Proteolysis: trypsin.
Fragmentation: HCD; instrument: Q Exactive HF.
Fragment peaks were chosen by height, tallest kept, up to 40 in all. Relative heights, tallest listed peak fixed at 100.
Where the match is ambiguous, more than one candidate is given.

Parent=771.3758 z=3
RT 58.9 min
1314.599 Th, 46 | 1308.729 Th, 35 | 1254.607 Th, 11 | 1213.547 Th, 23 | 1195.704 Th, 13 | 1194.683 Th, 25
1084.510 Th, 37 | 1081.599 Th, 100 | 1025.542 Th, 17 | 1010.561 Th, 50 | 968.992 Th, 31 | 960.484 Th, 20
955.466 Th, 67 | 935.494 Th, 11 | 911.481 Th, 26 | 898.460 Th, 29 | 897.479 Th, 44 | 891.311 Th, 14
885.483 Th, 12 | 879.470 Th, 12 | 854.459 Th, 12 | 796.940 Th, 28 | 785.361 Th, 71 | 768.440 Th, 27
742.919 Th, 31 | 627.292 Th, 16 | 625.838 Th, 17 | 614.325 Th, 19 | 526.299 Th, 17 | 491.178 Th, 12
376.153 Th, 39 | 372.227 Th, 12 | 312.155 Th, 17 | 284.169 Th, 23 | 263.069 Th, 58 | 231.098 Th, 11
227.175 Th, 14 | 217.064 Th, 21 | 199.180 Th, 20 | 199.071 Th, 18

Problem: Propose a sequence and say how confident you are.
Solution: M[Oxidation]DLDNDGNLNIAIENKLEHK, 0.99

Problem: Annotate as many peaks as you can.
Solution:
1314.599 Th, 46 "n/a" | 1308.729 Th, 35 "y(11)" | 1254.607 Th, 11 "n/a" | 1213.547 Th, 23 "n/a" | 1195.704 Th, 13 "n/a" | 1194.683 Th, 25 "y(10)"
1084.510 Th, 37 "n/a" | 1081.599 Th, 100 "y(9)" | 1025.542 Th, 17 "y(18)^2" | 1010.561 Th, 50 "y(8)" | 968.992 Th, 31 "y(17)^2" | 960.484 Th, 20 "y(17)-NH3^2"
955.466 Th, 67 "n/a" | 935.494 Th, 11 "n/a" | 911.481 Th, 26 "y(16)^2" | 898.460 Th, 29 "n/a" | 897.479 Th, 44 "y(7)" | 891.311 Th, 14 "b(8)"
885.483 Th, 12 "n/a" | 879.470 Th, 12 "y(7)-H2O" | 854.459 Th, 12 "y(15)^2" | 796.940 Th, 28 "y(14)^2" | 785.361 Th, 71 "n/a" | 768.440 Th, 27 "y(6)"
742.919 Th, 31 "n/a" | 627.292 Th, 16 "n/a" | 625.838 Th, 17 "n/a" | 614.325 Th, 19 "n/a" | 526.299 Th, 17 "y(4)" | 491.178 Th, 12 "b(4)"
376.153 Th, 39 "b(3)" | 372.227 Th, 12 "n/a" | 312.155 Th, 17 "b(3)-CH4SO" | 284.169 Th, 23 "y(2)" | 263.069 Th, 58 "b(2)" | 231.098 Th, 11 "n/a"
227.175 Th, 14 "n/a" | 217.064 Th, 21 "n/a" | 199.180 Th, 20 "n/a" | 199.071 Th, 18 "b(2)-CH4SO"
Probably mixed in: ILTEEGLGTSYMAR (2+, m/z 770.89): b(2) 227.175, y(5) 627.292, y(7) 785.361, y(9) 955.466, y(10) 1084.510, y(11) 1213.547, y(12) 1314.599